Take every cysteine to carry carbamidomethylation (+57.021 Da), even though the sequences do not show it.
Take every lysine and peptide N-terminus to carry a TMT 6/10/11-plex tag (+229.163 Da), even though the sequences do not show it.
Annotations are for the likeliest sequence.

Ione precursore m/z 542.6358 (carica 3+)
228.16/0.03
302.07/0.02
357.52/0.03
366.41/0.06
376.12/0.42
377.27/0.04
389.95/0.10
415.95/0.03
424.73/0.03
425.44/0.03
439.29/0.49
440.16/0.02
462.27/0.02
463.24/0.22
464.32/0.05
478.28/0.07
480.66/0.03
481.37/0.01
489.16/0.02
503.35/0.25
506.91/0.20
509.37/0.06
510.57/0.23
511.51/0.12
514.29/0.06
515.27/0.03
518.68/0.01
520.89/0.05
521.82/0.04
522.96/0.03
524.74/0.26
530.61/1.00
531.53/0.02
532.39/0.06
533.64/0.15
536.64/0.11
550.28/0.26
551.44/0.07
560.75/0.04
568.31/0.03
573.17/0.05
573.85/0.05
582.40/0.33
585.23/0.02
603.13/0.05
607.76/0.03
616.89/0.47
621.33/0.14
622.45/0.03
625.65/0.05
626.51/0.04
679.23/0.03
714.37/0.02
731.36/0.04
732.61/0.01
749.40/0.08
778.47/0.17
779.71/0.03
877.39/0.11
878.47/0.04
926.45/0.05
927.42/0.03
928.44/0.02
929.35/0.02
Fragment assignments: 376.12 is y1, 463.24 is y2, 550.28 is y3, 621.33 is y4, 749.40 is y5, 424.73 is y6++, 679.23 is b4, 778.47 is b5, 389.95 is b5++, 877.39 is b6, 439.29 is b6++, 503.35 is b7++, 582.40 is b9++, 731.36 is y5-H2O, 616.89 is b10-H2O++, 536.64 is p-H2O+++, 551.44 is y3 13C, 622.45 is y4 13C, 878.47 is b6 13C
Top candidate: M(ox)SSQVVQASSK
Confidence: high, 99%
Share of listed intensity explained: 51%
Backbone bonds with an ion: 7 of 10
Observed mass: 1624.886 Da

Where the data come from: Sample from Saccharomyces cerevisiae. Recorded for this sample: run type: fraction series; method: TMT 2-plex, multinotch SPS-MS3, Orbitrap Fusion; fraction: fraction 20. Expect fragment mass errors of up to 0.5 m/z.